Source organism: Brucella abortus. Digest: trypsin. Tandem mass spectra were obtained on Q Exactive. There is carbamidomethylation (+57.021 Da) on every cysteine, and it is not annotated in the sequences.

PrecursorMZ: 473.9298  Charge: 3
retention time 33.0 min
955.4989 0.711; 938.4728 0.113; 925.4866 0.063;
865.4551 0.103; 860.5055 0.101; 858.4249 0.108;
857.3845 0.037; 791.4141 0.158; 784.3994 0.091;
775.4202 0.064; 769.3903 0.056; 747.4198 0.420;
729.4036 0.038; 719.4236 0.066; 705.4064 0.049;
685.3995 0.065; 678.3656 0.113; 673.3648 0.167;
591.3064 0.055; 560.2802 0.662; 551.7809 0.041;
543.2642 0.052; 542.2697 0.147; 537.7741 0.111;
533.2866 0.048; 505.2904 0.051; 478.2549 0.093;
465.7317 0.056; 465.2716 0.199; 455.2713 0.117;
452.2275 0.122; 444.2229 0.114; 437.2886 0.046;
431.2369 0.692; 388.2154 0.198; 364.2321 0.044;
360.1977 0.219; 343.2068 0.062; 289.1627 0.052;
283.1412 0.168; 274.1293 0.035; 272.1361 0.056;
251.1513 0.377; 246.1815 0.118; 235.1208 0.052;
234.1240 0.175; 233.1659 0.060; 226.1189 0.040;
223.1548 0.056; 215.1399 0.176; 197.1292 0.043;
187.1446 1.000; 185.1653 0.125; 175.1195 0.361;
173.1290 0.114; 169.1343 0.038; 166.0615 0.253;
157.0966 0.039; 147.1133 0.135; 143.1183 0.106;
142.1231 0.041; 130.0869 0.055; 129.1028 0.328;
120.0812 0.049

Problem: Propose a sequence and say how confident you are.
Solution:
  TLIHPGQIEAANR	almost certain

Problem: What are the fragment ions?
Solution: {"175.1195": "y1", "289.1627": "y2", "360.1977": "y3", "431.2369": "y4", "560.2802": "y5", "673.3648": "y6", "955.4989": "y9", "478.2549": "y9^2+", "215.1399": "b2", "747.4198": "b7", "860.5055": "b8", "272.1361": "y2-NH3", "542.2697": "y5-H2O", "784.3994": "y7-NH3", "938.4728": "y9-NH3", "537.7741": "y10-H2O^2+", "197.1292": "b2-H2O", "729.4036": "b7-H2O", "187.1446": "a2", "719.4236": "a7", "223.1548": "internal IH-CO", "235.1208": "internal HP", "251.1513": "internal IH", "283.1412": "internal PGQ"}

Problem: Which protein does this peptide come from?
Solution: Citrate lyase beta chain (BruAb2_0351, Q579A2), residues 223 to 235.

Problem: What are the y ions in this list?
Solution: y1, y2, y3, y4, y5, y6 and y9.

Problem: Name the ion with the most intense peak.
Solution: m/z 187.1446 represents a2, namely the first 2 residues (TL), charge 1+, minus CO.